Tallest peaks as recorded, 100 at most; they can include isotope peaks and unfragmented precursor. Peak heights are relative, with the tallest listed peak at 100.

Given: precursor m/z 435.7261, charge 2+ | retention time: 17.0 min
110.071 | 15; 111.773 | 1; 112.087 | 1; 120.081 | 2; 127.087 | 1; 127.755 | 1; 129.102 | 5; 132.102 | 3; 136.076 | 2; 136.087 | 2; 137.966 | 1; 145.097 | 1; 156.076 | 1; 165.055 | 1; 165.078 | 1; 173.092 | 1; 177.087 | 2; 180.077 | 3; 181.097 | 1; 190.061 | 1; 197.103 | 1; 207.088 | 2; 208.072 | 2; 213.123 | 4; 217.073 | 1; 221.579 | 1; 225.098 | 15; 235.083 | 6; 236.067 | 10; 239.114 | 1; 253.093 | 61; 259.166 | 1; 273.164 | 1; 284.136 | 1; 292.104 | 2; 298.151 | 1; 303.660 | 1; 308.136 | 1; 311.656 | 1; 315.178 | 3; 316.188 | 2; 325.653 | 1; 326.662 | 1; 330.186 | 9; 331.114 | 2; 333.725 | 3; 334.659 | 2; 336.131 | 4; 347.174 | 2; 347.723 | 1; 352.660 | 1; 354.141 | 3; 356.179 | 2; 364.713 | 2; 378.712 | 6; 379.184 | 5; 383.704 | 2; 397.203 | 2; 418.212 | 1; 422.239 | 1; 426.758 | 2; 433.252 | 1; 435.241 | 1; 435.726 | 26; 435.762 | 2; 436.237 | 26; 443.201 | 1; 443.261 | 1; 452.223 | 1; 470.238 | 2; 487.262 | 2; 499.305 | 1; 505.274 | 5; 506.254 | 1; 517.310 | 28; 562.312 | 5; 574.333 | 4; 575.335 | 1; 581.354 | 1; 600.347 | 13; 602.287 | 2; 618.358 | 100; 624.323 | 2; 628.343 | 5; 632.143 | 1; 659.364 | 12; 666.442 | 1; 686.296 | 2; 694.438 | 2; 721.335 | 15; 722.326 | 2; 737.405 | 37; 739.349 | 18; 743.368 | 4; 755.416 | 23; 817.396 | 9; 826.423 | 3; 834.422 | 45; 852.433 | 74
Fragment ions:
ion	m/z
y1 +L	132.102
y5	517.310
y6 +T	618.358
y7 +H	755.416
b2 +DH	253.093
b3 +T	354.141
b5 2+ +GR	284.136
b6 2+ +T	334.659
b7 +A	739.349
y4-NH3	443.261
y5-H2O	499.305
y6-H2O	600.347
y7-H2O	737.405
b2-H2O	235.083
b3-H2O	336.131
b6-H2O 2+	325.653
b7-H2O	721.335
b7-NH3	722.326
a2	225.098
prec 2+	435.726
internal TA-CO	145.097
internal TA	173.092
internal HT	239.114
internal TGR	315.178
immonium H	110.071
immonium R-NH3	112.087
Top candidate: DHTGRTAL 0.99
Formula: C35H59N13O13
Theoretical neutral mass: 869.4355 Da
Error: +2.4 ppm
Bond coverage: 6 of 7
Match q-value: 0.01
From protein: Serine/threonine-protein phosphatase 6 regulatory ankyrin repeat subunit C (ANKRD52, Q8NB46)
Position in protein: 888-895
Order not fixed by the main ion series: G4-R5

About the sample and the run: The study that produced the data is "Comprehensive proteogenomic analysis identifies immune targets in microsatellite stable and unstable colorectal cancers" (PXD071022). Sample origin: Homo sapiens. Sample details: material: primary tumor tissue (colon); clinical group: colorectal adenocarcinoma; extract: HLA class I peptides (W6/32 immunoprecipitation). No enzymatic digestion preceded the measurement of these peptides. Spectra were acquired on Orbitrap Ascend.